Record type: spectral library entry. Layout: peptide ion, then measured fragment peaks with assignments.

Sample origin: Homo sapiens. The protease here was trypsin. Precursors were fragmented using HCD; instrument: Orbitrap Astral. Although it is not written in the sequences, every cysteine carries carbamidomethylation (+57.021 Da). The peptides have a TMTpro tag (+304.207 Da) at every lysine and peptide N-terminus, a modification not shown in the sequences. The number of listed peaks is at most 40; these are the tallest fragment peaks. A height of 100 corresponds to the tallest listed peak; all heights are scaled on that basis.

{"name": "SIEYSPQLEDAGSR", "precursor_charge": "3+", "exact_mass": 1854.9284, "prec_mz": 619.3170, "msms": [[115.086, 24], [136.075, 60, "immonium Y"], [175.118, 11, "y1"], [196.136, 6], [226.118, 37, "internal-PQ"], [230.170, 7], [305.214, 7, "whole tag"], [319.172, 6, "y3"], [323.223, 9], [372.199, 5, "y4-H2O"], [373.183, 6, "y4-NH3"], [390.208, 49, "y4"], [392.246, 27, "b1"], [451.321, 7], [468.244, 7, "internal-PQLE"], [477.336, 6, "a2"], [486.739, 20, "y9 2+"], [487.324, 7, "b2-H2O"], [505.235, 17, "y5"], [505.332, 20, "b2"], [606.377, 9, "a3"], [616.266, 5, "y6-H2O"], [634.278, 31, "y6"], [634.370, 100, "b3"], [635.382, 11], [747.362, 44, "y7"], [762.643, 8], [769.437, 10, "a4"], [797.434, 31, "b4"], [856.473, 9, "a5"], [857.418, 7, "y8-H2O"], [858.395, 11, "y8-NH3"], [859.395, 15], [866.455, 14, "b5-H2O"], [875.423, 9, "y8"], [876.421, 11], [884.466, 36, "b5"], [954.458, 6, "y9-H2O"], [972.472, 32, "y9"], [1059.498, 9, "y10"]]}
Estimated probability: 99%

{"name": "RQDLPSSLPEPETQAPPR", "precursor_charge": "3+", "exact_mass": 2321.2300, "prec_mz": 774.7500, "msms": [[199.106, 11, "internal-PE-CO"], [227.101, 29, "internal-PE"], [286.678, 11, "b2-NH3 2+"], [316.710, 26], [352.199, 33, "y3-NH3"], [352.703, 84, "b3 2+"], [369.226, 39, "y3"], [409.745, 10], [440.262, 17, "y4"], [448.233, 15, "y8 2+"], [501.290, 21, "b6 2+"], [501.783, 15], [530.804, 32], [535.799, 30, "b7-H2O 2+"], [544.802, 54, "b7 2+"], [572.327, 14], [587.346, 35], [592.351, 12, "b8-H2O 2+"], [601.342, 15, "b8 2+"], [602.666, 10], [669.370, 24, "y6"], [676.381, 9], [704.400, 13, "b3"], [714.391, 21, "b10 2+"], [895.462, 79, "y8"], [928.791, 9], [1024.514, 18, "y9"], [1025.505, 21], [1060.645, 11], [1072.543, 15], [1081.556, 29], [1083.576, 11], [1084.059, 12], [1084.564, 18], [1088.596, 13, "b7"], [1121.555, 100, "y10"], [1173.685, 24, "a8"], [1201.678, 12, "b8"], [1395.774, 9], [1618.846, 14, "y15"]]}
Estimated probability: 99%

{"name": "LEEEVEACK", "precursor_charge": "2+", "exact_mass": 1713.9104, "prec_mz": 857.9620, "msms": [[136.075, 51], [171.076, 30], [223.106, 31], [233.178, 33], [246.155, 54], [258.092, 37], [271.176, 34], [305.212, 38], [329.193, 44], [358.186, 43], [359.102, 30], [380.162, 29], [390.304, 73, "a1"], [395.200, 32], [403.713, 35], [437.267, 44], [437.752, 33], [451.316, 62, "y1"], [525.224, 35], [552.370, 29], [592.302, 39], [611.357, 66, "y2"], [682.389, 100, "y3"], [711.850, 40], [767.434, 89], [796.457, 29], [811.436, 32, "y4"], [823.443, 32], [878.447, 34], [885.431, 29], [892.439, 58], [918.515, 53], [920.490, 34], [951.374, 35], [1033.535, 57, "b6"], [1106.625, 37], [1128.555, 35], [1228.615, 28], [1359.629, 32], [1554.779, 35]]}
Estimated probability: 98%

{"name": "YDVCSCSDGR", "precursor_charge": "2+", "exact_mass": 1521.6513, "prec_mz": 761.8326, "msms": [[110.070, 9], [112.087, 12, "immonium R-NH3"], [158.092, 9, "y1-NH3"], [175.117, 7, "y1"], [215.114, 7, "y2-NH3"], [230.170, 9], [232.140, 100, "y2"], [233.179, 6], [248.068, 8, "internal-CS"], [305.213, 7, "whole tag"], [330.141, 8, "y3-NH3"], [363.094, 6, "internal-CSD"], [416.191, 6, "y4-H2O"], [440.282, 8, "a1"], [468.275, 11, "b1"], [519.258, 7], [583.302, 30, "b2"], [623.241, 5], [645.381, 8], [678.703, 7], [682.373, 21, "b3"], [716.326, 12], [838.422, 6], [841.289, 9, "y7"], [842.400, 9, "b4"], [929.443, 9], [940.357, 55, "y8"], [1052.025, 10], [1055.396, 17], [1129.876, 11], [1270.522, 7], [1291.531, 12, "b8"], [1344.517, 7], [1345.491, 6], [1349.519, 13], [1360.533, 7], [1361.523, 52], [1365.548, 28], [1366.529, 23], [1367.545, 57]]}
Estimated probability: 99%

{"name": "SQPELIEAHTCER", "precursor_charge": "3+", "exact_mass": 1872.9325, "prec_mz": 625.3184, "msms": [[110.071, 50, "immonium H"], [136.075, 12], [175.119, 39, "y1"], [199.107, 12, "internal-PE-CO"], [209.102, 10, "internal-AH"], [227.101, 16, "internal-PE"], [305.212, 10, "whole tag"], [309.182, 13], [312.178, 9], [323.226, 14], [340.184, 14, "internal-PEL"], [351.657, 20], [373.702, 11], [392.245, 30, "b1"], [408.256, 11], [430.244, 13], [436.253, 13], [443.687, 8], [473.281, 32], [520.303, 100, "b2"], [565.238, 33, "y4"], [597.324, 16], [701.342, 8], [702.301, 21, "y5"], [735.599, 8], [746.398, 54, "b4"], [773.335, 29, "y6"], [777.381, 14, "b11-NH3 2+"], [805.405, 10], [831.486, 15, "a5"], [859.481, 22, "b5"], [860.503, 9], [884.359, 9, "y7-H2O"], [902.377, 37, "y7"], [1015.459, 11, "y8"], [1088.517, 24], [1089.519, 42], [1093.524, 13], [1094.531, 28], [1355.641, 8]]}
Estimated probability: 99%